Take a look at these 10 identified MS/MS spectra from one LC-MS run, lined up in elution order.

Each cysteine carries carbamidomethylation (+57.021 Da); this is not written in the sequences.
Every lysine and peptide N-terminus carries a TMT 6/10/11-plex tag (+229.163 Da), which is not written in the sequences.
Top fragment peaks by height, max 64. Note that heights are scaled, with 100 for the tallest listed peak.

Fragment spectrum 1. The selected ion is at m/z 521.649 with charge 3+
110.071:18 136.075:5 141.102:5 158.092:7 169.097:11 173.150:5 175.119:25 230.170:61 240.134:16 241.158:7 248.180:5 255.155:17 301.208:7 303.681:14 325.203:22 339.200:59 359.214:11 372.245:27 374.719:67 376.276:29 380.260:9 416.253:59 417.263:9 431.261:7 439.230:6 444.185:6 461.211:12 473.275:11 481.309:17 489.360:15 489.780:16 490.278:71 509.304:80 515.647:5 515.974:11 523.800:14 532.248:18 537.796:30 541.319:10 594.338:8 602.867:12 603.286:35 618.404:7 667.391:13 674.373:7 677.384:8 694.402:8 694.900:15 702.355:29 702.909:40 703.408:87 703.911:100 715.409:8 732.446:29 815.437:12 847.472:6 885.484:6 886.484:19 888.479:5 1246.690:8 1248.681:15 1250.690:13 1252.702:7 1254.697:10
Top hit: EKDNEIK (very strong)
Modifications: only the fixed ones
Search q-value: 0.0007
Observed mass: 1561.925 Da
Ions assigned: 230.170 [tag ion], 359.214 [b1], 376.276 [y1], 416.253 [b3++], 473.275 [b4++], 489.360 [y2], 515.647 [prec-H2O+++], 515.974 [prec-NH3+++], 537.796 [b5++], 594.338 [b6++], 602.867 [y6++], 618.404 [y3], 732.446 [y4], 847.472 [y5]

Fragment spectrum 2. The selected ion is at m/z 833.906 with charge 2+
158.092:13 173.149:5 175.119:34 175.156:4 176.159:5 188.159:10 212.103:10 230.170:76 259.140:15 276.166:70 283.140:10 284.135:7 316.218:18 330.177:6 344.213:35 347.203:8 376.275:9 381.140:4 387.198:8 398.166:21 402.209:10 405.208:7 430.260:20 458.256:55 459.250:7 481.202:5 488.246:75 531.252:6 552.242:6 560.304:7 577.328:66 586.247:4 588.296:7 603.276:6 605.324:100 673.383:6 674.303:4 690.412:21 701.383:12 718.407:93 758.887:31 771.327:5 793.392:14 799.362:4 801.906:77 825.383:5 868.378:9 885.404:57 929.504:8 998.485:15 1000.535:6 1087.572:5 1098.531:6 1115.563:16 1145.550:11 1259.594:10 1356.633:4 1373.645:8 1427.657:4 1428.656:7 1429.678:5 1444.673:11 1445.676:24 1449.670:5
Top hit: NNFLPNADM[+15.9949]ETR (very strong)
Modifications: oxidation on M9
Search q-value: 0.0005
Observed mass: 1665.797 Da
Ions assigned: 158.092 [y1-NH3], 175.119 [y1], 212.103 [int PN], 230.170 [tag ion], 259.140 [y2-NH3], 276.166 [y2], 283.140 [int PNA], 316.218 [a1], 344.213 [b1], 387.198 [y3-H2O], 398.166 [int PNAD], 405.208 [y3], 430.260 [a2], 458.256 [b2], 488.246 [y4-CH4SO], 552.242 [y4], 577.328 [a3], 588.296 [b3-NH3], 603.276 [y5-CH4SO], 605.324 [b3], 690.412 [a4], 701.383 [b4-NH3], 718.407 [b4], 801.906 [prec-CH4SO++], 885.404 [y8-CH4SO], 929.504 [b6], 998.485 [y9-CH4SO], 1000.535 [b7], 1087.572 [a8], 1098.531 [b8-NH3], 1115.563 [b8], 1145.550 [y10-CH4SO], 1259.594 [y11-CH4SO], 1373.645 [b10-H2O]

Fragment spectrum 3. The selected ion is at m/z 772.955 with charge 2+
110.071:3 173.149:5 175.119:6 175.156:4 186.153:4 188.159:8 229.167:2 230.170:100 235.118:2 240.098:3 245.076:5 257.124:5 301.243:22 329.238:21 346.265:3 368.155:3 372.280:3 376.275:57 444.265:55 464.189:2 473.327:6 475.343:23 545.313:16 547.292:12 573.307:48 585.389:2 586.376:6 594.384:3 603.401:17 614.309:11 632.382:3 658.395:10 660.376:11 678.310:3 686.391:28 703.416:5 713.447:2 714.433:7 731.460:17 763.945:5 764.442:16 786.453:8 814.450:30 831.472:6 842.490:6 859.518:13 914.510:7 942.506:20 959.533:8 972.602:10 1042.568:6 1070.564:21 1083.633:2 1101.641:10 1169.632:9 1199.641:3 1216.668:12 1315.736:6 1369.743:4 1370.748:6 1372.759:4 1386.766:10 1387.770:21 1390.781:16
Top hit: VDELQQQVK (very strong)
Modifications: only the fixed ones
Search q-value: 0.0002
Observed mass: 1543.895 Da
Ions assigned: 230.170 [tag ion], 245.076 [int DE], 257.124 [int QQ], 301.243 [a1], 329.238 [b1], 376.275 [y1], 444.265 [b2], 475.343 [y2], 545.313 [a3], 573.307 [b3], 585.389 [y3-H2O], 586.376 [y3-NH3], 603.401 [y3], 658.395 [a4], 686.391 [b4], 713.447 [y4-H2O], 714.433 [y4-NH3], 731.460 [y4], 763.945 [prec-H2O++], 764.442 [prec-NH3++], 786.453 [a5], 814.450 [b5], 842.490 [y5-NH3], 859.518 [y5], 914.510 [a6], 942.506 [b6], 972.602 [y6], 1042.568 [a7], 1070.564 [b7], 1083.633 [y7-H2O], 1101.641 [y7], 1169.632 [b8], 1199.641 [y8-NH3], 1216.668 [y8]

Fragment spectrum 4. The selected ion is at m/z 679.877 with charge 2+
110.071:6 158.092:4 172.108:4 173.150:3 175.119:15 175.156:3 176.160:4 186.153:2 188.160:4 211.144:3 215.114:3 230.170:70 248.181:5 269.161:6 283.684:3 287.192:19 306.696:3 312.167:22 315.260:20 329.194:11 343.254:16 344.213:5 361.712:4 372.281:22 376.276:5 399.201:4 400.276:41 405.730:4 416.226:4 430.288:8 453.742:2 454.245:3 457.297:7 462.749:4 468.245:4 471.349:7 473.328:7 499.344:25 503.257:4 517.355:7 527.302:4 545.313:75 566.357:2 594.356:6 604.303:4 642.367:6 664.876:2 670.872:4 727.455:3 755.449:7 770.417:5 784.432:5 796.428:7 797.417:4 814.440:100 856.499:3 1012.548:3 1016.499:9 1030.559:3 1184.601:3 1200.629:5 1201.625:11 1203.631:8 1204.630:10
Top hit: ISDPLTSSPGR (very strong)
Modifications: only the fixed ones
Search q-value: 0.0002
Observed mass: 1357.739 Da
Ions assigned: 158.092 [y1-NH3], 175.119 [y1], 211.144 [int PL], 215.114 [y2-NH3], 230.170 [tag ion], 312.167 [y3-NH3], 315.260 [a1], 329.194 [y3], 343.254 [b1], 399.201 [y4-NH3], 416.226 [y4], 430.288 [b2], 503.257 [y5], 527.302 [b3-H2O], 545.313 [b3], 604.303 [y6], 642.367 [b4], 670.872 [prec-H2O++], 727.455 [a5], 755.449 [b5], 796.428 [y8-H2O], 797.417 [y8-NH3], 814.440 [y8], 856.499 [b6], 1012.548 [b8-H2O], 1016.499 [y10], 1030.559 [b8]

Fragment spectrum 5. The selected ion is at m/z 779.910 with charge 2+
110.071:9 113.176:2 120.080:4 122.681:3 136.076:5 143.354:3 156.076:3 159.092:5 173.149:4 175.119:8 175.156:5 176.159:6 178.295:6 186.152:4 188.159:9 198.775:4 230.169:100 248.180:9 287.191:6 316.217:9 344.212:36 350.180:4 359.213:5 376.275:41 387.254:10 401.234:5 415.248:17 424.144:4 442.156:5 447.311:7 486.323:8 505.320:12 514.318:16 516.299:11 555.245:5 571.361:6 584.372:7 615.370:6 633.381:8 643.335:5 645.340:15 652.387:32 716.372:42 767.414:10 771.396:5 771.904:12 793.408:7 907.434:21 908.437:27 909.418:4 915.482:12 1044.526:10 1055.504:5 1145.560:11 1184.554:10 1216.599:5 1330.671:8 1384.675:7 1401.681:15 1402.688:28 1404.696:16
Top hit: NATEFDFEK (very strong)
Modifications: only the fixed ones
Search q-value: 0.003
Observed mass: 1557.805 Da
Ions assigned: 120.080 [F immonium], 230.169 [tag ion], 316.217 [a1], 344.212 [b1], 376.275 [y1], 387.254 [a2], 415.248 [b2], 505.320 [y2], 516.299 [b3], 645.340 [b4], 652.387 [y3], 767.414 [y4], 771.396 [prec-NH3++], 907.434 [b6]

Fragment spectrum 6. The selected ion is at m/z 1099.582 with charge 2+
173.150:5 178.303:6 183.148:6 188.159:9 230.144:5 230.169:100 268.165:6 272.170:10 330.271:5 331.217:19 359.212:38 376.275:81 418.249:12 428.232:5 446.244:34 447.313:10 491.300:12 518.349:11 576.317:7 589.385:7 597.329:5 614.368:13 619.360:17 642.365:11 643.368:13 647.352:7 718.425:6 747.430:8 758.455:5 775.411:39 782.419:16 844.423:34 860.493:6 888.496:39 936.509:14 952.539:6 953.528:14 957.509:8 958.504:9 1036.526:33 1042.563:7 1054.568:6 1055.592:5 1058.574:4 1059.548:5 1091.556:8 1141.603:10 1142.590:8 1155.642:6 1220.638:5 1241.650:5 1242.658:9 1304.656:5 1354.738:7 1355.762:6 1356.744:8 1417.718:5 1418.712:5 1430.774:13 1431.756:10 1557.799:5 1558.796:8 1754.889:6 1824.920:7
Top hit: ESPVSDLTSTGLYQDK (very strong)
Modifications: only the fixed ones
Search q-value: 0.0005
Observed mass: 2197.149 Da
Ions assigned: 230.169 [tag ion], 331.217 [a1], 359.212 [b1], 376.275 [y1], 418.249 [a2], 428.232 [b2-H2O], 446.244 [b2], 491.300 [y2], 614.368 [a4], 619.360 [y3], 642.365 [b4], 782.419 [y4], 844.423 [b6], 957.509 [b7], 1241.650 [y9], 1354.738 [y10]
Probable co-eluting peptide: GTTSAQLPGLAQENATVPIASSQEEAAAK (3+), giving 447.313 [y2], 518.349 [y3], 576.317 [b4], 589.385 [y4], 647.352 [b5], 718.425 [y5], 775.411 [b6], 888.496 [b7], 1430.774 [y12]

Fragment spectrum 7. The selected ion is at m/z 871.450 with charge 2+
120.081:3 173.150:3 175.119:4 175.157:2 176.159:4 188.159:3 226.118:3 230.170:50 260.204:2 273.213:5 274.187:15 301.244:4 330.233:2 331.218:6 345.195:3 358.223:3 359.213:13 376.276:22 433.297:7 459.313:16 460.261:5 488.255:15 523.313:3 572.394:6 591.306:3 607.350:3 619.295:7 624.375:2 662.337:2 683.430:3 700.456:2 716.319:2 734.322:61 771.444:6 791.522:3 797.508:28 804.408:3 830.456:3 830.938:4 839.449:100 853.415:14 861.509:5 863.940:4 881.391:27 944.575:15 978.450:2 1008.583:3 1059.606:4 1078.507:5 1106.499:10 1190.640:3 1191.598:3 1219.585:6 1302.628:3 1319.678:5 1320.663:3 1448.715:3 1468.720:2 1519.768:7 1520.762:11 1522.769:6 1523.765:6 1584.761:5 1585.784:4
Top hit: EEMDFPQLM[+15.9949]K (very strong)
Modifications: oxidation on M9
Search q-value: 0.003
Observed mass: 1740.885 Da
Ions assigned: 120.081 [F immonium], 230.170 [tag ion], 331.218 [a1], 359.213 [b1], 376.276 [y1], 459.313 [y2-CH4SO], 460.261 [a2], 488.255 [b2], 523.313 [y2], 572.394 [y3-CH4SO], 591.306 [a3], 619.295 [b3], 700.456 [y4-CH4SO], 716.319 [b4-H2O], 734.322 [b4], 797.508 [y5-CH4SO], 839.449 [prec-CH4SO++], 861.509 [y5], 881.391 [b5], 944.575 [y6-CH4SO], 978.450 [b6], 1008.583 [y6], 1059.606 [y7-CH4SO], 1078.507 [a7], 1106.499 [b7], 1190.640 [y8-CH4SO], 1191.598 [a8], 1219.585 [b8], 1302.628 [b9-CH4SO], 1319.678 [y9-CH4SO]

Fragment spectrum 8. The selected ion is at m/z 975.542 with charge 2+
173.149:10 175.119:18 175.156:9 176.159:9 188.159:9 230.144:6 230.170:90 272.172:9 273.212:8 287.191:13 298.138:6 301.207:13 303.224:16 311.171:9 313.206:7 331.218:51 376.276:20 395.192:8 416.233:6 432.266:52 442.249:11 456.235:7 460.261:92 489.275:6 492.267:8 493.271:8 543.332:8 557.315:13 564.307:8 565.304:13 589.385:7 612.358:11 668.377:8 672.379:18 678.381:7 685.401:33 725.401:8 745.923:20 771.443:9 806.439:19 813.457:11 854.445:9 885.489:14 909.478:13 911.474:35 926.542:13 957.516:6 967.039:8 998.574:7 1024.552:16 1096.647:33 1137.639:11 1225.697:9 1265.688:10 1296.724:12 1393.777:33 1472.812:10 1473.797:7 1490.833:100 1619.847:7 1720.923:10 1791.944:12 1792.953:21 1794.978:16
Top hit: TEPPAEGLLQPVNLSR (very strong)
Modifications: only the fixed ones
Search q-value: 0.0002
Observed mass: 1949.069 Da
Ions assigned: 175.119 [y1], 230.170 [tag ion], 298.138 [int PAE], 303.224 [a1], 311.171 [int PVN], 331.218 [b1], 395.192 [int EPPA], 432.266 [a2], 442.249 [b2-H2O], 460.261 [b2], 489.275 [y4], 557.315 [b3], 668.377 [y6-NH3], 685.401 [y6], 725.401 [b5], 745.923 [y14++], 813.457 [y7], 854.445 [b6], 911.474 [b7], 926.542 [y8], 967.039 [prec-NH3++], 1024.552 [b8], 1096.647 [y10], 1137.639 [b9], 1225.697 [y11], 1265.688 [b10], 1296.724 [y12], 1393.777 [y13], 1472.812 [y14-H2O], 1473.797 [y14-NH3], 1490.833 [y14]

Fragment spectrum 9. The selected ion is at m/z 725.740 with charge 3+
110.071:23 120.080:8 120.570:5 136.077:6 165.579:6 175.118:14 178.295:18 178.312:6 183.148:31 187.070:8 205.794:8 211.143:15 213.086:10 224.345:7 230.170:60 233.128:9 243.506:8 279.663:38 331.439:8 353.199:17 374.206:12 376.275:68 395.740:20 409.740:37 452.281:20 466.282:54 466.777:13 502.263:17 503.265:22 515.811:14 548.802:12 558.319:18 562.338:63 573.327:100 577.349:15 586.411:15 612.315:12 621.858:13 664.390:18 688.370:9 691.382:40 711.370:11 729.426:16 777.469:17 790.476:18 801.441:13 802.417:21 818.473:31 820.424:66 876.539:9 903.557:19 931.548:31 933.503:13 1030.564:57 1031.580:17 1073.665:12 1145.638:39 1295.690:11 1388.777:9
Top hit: RGDFLIVDPIEEGEK (very strong)
Modifications: only the fixed ones
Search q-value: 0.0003
Observed mass: 2174.198 Da
Ions assigned: 120.080 [F immonium], 183.148 [int PI-CO], 187.070 [int EG], 211.143 [int PI], 213.086 [int DP], 230.170 [tag ion], 279.663 [b3++], 353.199 [b4++], 376.275 [y1], 409.740 [b5++], 466.282 [b6++], 515.811 [b7++], 558.319 [b3], 562.338 [y3], 573.327 [b8++], 621.858 [b9++], 688.370 [b4-NH3], 691.382 [y4], 790.476 [a5], 801.441 [b5-NH3], 802.417 [y5-H2O], 818.473 [b5], 820.424 [y5], 903.557 [a6], 931.548 [b6], 933.503 [y6], 1030.564 [y7], 1145.638 [b8]

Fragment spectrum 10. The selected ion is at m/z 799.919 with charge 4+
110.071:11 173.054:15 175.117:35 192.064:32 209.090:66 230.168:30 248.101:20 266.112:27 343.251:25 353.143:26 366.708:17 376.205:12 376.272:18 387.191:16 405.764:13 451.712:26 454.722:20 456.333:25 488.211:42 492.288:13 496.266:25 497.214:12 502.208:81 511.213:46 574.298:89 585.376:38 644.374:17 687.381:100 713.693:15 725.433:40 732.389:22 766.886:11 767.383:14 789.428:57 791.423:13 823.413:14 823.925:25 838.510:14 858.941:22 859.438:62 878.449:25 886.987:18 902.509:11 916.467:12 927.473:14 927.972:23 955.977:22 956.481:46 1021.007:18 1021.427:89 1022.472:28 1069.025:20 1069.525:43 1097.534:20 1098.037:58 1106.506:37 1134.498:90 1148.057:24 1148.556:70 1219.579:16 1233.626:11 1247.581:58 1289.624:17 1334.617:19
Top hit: ILEM[+15.9949]GITGPEGHALSRPEELEAEAVFR (very strong)
Modifications: oxidation on M4
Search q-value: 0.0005
Observed mass: 3195.647 Da
Ions assigned: 110.071 [H immonium], 175.117 [y1], 230.168 [tag ion], 343.251 [b1], 456.333 [b2], 492.288 [y4], 585.376 [b3], 725.433 [b5-CH4SO], 766.886 [y13++], 767.383 [y13++ iso1], 789.428 [b5], 823.413 [y14++], 823.925 [b14-H2O++], 838.510 [b6-CH4SO], 858.941 [y15++], 859.438 [b22+++], 902.509 [b6], 927.473 [y16++], 927.972 [y16++ iso1], 955.977 [y17++], 956.481 [y17++ iso1], 1069.025 [y19++], 1069.525 [y19++ iso1], 1097.534 [y20++], 1148.057 [y21++], 1289.624 [y11]

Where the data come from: Species listed for the study: Homo sapiens and Mus musculus. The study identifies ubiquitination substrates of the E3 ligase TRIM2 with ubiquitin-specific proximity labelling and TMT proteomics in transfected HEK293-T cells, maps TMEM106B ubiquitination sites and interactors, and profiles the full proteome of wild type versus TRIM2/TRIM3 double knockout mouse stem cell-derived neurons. Conditions of this sample: method: TMT isobaric labelling, high pH reversed-phase fractionation, nanoLC-MS/MS DDA; fraction: fraction 10. Proteolysis was carried out with trypsin. Fragmentation: HCD.